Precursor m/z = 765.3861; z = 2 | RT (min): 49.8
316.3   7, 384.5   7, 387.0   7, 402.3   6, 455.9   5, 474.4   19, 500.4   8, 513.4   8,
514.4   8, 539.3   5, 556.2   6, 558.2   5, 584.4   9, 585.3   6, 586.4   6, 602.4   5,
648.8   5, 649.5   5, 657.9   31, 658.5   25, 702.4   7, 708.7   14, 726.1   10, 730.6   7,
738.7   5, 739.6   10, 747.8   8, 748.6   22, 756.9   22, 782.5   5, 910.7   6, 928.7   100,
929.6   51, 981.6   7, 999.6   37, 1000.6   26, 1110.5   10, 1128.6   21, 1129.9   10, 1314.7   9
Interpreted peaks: [(474.4, "y4+"), (702.4, "y6+ +LD"), (928.7, "y8+ +PE"), (999.6, "y9+ +A"), (500.4, "y9++"), (1128.6, "y10+ +E"), (1314.7, "y11+ +W"), (657.9, "y11++"), (708.7, "y12++ +T"), (402.3, "b3+ +NTW"), (602.4, "b5+ +EA"), (910.7, "y8-H2O+"), (455.9, "y8-H2O++"), (981.6, "y9-H2O+"), (1110.5, "y10-H2O+"), (513.4, "b4-H2O+"), (584.4, "b5-H2O+"), (929.6, "y8+ iso1"), (1000.6, "y9+ iso1")]
Assignment: NTWEAPELDKQAK [confident, 99%]
Calculated monoisotopic mass: 1528.7522 Da
Mass error: +3.6 ppm
Intensity explained: 67%
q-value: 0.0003
From protein: ABC transporter substrate-binding protein (E0H31_11095, A0A8G2J119)
Species: Rhizobium leguminosarum

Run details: The sample: material: root nodule bacteroids. Enzyme: trypsin. How were the spectra acquired? On LTQ Orbitrap, using CID. MS2 resolution: low (0.5 m/z tolerance).